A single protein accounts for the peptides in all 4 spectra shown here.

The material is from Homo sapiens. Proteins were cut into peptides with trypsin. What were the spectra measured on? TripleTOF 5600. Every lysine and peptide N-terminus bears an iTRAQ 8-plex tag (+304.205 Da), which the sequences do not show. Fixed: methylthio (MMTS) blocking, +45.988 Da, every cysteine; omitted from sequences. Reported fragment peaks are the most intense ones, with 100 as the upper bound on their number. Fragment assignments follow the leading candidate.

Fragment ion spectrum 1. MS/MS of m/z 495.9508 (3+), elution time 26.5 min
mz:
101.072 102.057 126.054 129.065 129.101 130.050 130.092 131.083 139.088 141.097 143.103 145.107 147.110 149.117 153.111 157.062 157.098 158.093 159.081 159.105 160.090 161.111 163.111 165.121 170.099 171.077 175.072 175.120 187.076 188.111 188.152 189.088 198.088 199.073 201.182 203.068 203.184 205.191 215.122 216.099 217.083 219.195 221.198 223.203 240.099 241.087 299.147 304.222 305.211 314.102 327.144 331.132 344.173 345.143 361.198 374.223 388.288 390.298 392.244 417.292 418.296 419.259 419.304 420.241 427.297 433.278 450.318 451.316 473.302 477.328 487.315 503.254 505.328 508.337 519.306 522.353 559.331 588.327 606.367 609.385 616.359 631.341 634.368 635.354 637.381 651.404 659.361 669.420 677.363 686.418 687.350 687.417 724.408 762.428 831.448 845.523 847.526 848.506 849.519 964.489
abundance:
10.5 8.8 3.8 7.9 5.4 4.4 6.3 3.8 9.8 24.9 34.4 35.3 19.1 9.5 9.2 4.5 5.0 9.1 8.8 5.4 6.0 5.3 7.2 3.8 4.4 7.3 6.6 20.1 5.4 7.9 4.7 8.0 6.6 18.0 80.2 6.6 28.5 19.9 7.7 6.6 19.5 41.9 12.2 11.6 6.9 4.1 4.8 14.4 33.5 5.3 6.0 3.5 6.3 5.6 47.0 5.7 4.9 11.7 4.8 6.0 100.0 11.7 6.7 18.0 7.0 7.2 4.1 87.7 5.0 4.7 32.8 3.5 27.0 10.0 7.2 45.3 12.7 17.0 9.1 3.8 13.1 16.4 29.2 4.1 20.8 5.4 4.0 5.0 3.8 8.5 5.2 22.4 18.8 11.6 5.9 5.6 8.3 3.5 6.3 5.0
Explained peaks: 451.32 = y1; 522.35 = y2; 637.38 = y3; 724.41 = y4; 418.30 = b1; 505.33 = b2; 634.37 = b3; 762.43 = b4; 964.49 = b6; 487.32 = b2-H2O; 616.36 = b3-H2O; 831.45 = b5-H2O; 390.30 = a1; 477.33 = a2; 101.07 = Q immonium; 305.21 = intact tag
Proposed sequence: ISEQSDAK [99%]

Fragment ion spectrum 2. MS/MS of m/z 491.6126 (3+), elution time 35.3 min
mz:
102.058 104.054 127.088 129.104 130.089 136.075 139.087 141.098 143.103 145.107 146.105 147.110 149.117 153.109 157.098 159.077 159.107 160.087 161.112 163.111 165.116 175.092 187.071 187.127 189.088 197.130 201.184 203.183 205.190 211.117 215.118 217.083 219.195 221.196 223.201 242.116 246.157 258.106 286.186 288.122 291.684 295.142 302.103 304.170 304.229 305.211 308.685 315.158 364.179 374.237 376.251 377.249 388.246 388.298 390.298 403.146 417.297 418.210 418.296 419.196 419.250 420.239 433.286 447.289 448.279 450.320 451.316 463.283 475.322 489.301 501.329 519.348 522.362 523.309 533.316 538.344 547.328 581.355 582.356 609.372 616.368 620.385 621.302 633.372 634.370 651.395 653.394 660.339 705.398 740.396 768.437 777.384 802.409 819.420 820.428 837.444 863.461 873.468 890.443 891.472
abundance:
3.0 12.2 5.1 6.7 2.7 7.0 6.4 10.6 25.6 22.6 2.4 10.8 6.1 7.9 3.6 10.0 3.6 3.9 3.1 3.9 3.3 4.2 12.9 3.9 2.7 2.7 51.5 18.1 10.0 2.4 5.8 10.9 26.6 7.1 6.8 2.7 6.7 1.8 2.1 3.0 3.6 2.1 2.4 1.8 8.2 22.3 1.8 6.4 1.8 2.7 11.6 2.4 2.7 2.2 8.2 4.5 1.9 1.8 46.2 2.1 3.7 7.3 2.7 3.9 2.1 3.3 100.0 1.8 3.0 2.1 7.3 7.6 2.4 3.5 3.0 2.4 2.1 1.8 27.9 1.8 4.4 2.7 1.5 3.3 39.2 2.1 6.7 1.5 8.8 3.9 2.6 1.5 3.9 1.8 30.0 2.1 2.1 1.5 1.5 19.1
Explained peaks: 451.32 = y1; 582.36 = y2; 291.68 = y2 2+; 653.39 = y3; 768.44 = y4; 420.24 = y5 2+; 418.30 = b1; 519.35 = b2; 634.37 = b3; 705.40 = b4; 820.43 = b5; 891.47 = b6; 501.33 = b2-H2O; 616.37 = b3-H2O; 802.41 = b5-H2O; 873.47 = b6-H2O; 390.30 = a1; 159.08 = int. DA-CO; 187.07 = int. DA; 189.09 = int. TD-CO; 217.08 = int. TD; 258.11 = int. ADA; 403.15 = int. TDAD; 104.05 = M immonium; 305.21 = intact tag
Proposed sequence: LTDADAMK [99%]

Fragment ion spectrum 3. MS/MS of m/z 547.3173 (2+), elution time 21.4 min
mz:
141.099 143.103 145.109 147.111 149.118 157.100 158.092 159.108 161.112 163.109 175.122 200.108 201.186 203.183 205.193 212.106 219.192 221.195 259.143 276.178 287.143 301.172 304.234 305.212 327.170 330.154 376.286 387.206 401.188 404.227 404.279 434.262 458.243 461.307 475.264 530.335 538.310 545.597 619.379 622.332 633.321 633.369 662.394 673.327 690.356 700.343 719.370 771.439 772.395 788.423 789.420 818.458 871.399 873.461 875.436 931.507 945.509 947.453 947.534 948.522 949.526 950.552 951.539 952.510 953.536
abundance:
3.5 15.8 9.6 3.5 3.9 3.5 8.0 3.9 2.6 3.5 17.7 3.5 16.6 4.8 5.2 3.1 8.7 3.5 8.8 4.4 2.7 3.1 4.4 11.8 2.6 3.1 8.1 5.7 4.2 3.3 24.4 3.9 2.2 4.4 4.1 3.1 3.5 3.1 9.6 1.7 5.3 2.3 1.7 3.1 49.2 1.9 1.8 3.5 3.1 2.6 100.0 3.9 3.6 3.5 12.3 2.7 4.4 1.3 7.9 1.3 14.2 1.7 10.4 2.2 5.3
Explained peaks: 175.12 = y1; 404.23 = y3; 475.26 = y4; 633.32 = y6; 690.36 = y7; 404.28 = b1; 461.31 = b2; 619.38 = b4; 818.46 = b6; 158.09 = y1-NH3; 259.14 = y2-NH3; 387.21 = y3-NH3; 458.24 = y4-NH3; 673.33 = y7-NH3; 376.29 = a1; 538.31 = p-H2O 2+; 305.21 = intact tag
Proposed sequence: VGSAAQTR [99%]

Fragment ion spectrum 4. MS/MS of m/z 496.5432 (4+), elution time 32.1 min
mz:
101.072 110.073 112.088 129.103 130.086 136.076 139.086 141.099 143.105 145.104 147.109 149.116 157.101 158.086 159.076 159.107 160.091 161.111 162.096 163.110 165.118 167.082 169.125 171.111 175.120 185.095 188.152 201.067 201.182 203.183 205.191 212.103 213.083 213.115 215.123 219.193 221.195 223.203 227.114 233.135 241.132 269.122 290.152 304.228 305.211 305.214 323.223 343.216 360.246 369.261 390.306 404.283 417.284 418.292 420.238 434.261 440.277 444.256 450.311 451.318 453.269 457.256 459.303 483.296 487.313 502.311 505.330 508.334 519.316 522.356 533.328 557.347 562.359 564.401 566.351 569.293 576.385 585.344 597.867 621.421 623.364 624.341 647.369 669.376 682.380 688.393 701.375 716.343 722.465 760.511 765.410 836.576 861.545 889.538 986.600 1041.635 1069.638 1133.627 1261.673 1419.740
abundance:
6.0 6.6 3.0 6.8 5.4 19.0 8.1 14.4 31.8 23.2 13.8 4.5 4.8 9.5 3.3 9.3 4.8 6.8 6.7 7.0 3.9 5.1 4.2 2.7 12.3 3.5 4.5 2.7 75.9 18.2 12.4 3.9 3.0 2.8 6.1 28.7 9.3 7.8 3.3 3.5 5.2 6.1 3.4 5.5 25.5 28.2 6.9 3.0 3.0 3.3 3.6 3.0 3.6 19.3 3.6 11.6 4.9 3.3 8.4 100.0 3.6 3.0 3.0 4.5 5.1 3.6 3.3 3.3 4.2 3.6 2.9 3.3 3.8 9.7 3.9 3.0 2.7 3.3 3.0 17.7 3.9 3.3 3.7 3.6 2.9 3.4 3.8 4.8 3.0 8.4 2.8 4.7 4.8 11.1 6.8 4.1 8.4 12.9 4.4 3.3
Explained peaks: 451.32 = y1; 564.40 = y2; 621.42 = y3; 722.47 = y4; 418.29 = b1; 505.33 = b2; 760.51 = b4; 889.54 = b5; 986.60 = b6; 1133.63 = b7; 1261.67 = b8; 1419.74 = b10; 487.31 = b2-H2O; 701.38 = b10-H2O 2+; 390.31 = a1; 861.55 = a5; 101.07 = Q immonium; 305.21 = intact tag
Proposed sequence: ISVREPM[Oxidation]QTGIK [99%]

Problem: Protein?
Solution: ATP synthase F(1) complex subunit alpha, mitochondrial (ATP5F1A, P25705).

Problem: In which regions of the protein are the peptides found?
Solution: ISVREPMQTGIK (183-194), LTDADAMK (263-270), VGSAAQTR (417-424), ISEQSDAK (532-539).

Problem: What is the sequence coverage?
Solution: The sequence coverage is 36 of 553 residues, equal to 7%.